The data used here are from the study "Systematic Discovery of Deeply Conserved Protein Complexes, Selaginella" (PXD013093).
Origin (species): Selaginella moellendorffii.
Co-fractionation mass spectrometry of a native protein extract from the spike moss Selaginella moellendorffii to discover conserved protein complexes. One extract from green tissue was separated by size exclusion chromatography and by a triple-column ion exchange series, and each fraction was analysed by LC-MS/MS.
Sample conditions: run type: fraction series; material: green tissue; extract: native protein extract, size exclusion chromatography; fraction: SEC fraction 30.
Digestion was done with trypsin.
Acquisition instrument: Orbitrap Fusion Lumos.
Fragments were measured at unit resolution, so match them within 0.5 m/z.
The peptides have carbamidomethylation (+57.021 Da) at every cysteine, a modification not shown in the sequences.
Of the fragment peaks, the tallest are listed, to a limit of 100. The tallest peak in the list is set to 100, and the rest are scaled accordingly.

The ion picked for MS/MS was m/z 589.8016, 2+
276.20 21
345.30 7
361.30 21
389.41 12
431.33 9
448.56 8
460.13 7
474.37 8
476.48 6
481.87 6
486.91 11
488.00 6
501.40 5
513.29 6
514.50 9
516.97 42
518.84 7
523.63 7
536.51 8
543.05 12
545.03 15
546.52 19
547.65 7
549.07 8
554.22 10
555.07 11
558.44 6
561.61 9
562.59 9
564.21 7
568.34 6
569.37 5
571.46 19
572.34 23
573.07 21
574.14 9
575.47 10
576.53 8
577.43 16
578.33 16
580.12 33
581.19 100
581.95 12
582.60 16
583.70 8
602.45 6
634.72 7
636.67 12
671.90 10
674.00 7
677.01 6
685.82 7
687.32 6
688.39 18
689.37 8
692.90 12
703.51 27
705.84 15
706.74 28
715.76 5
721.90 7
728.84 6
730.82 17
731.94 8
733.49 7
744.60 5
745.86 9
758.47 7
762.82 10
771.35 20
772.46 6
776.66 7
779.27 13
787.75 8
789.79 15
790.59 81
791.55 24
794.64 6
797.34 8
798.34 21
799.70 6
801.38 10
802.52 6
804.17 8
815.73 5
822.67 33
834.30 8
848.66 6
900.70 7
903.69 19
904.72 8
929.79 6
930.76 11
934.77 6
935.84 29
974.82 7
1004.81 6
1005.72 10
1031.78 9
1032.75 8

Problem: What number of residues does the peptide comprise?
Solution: It contains 10 residues.

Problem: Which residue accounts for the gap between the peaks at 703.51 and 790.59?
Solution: Difference 87.08, in line with serine (S) (residue mass 87.03).

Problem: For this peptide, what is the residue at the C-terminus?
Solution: Arginine, R.

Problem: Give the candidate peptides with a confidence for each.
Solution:
1. FGALSDNLWR (0.99)

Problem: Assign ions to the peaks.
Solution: b3 at 276.20, y2 at 361.30, b4 at 389.41, y3 at 474.37, b5 at 476.48, y4-NH3 at 571.46, p-H2O^2+ at 581.19, b7-NH3 at 688.39, b7-NH3 isotope at 689.37, y5 at 703.51, y6 at 790.59, y6 isotope at 791.55, y7 at 903.69, y7 isotope at 904.72, b9 at 1004.81, y9 at 1031.78

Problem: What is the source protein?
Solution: Protein kinase domain-containing protein (SELMODRAFT_87772, D8R8G2), residues 269 to 278.

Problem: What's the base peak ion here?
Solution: The peak at m/z 581.19 is the ion p-H2O^2+, which here means the whole peptide after loss of water.

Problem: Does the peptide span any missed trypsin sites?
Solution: Zero missed sites.

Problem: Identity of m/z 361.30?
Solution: The peak at m/z 361.30 belongs to y2, i.e. the last 2 residues (WR), charge 1+.